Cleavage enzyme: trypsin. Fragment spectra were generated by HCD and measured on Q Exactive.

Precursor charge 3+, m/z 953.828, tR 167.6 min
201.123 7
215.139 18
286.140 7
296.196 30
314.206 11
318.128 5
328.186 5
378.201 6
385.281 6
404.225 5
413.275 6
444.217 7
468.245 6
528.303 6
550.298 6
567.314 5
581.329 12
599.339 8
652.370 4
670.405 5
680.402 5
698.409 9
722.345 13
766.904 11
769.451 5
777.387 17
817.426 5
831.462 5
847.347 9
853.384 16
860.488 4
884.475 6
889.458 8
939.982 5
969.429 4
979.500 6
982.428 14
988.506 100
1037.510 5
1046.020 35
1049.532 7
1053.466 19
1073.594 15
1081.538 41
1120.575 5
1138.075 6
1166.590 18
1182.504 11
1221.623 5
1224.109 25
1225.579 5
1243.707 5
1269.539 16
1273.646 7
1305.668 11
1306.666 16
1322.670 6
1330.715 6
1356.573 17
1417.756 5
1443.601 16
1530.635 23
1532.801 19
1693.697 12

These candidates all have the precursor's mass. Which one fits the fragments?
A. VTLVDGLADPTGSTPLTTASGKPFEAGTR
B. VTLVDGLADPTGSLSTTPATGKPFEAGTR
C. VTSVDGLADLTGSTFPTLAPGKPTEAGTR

A fits best. Matched ions (b and y): 25 for A, 19 for B and 3 for C.

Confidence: high, 99%
Identified fragments: 201.123 (b2) | 286.140 (int DGL) | 296.196 (b3-H2O) | 314.206 (b3) | 328.186 (int LVD) | 385.281 (a4) | 404.225 (y4) | 413.275 (b4) | 528.303 (b5) | 567.314 (b6-H2O) | 680.402 (b7-H2O) | 698.409 (b7) | 766.904 (y15^2+) | 769.451 (b8) | 777.387 (y7) | 817.426 (y16^2+) | 884.475 (b9) | 889.458 (y18^2+) | 939.982 (y19^2+) | 979.500 (y20-H2O^2+) | 988.506 (y20^2+) | 1037.510 (y21-NH3^2+) | 1046.020 (y21^2+) | 1049.532 (y10) | 1081.538 (y22^2+) | 1120.575 (y11) | 1138.075 (y23^2+) | 1166.590 (y24^2+) | 1221.623 (y12) | 1224.109 (y25^2+) | 1273.646 (y26^2+) | 1322.670 (y13) | 1417.756 (y14-H2O) | 1532.801 (y15)
Likely also present: TLYSSSSEAEMGDLFDR [z=2] - 215.139 (b2) | 378.201 (b3) | 550.298 (y4) | 722.345 (y6) | 853.384 (y7) | 982.428 (y8) | 1053.466 (y9) | 1182.504 (y10) | 1269.539 (y11) | 1356.573 (y12) | 1443.601 (y13) | 1530.635 (y14) | 1693.697 (y15)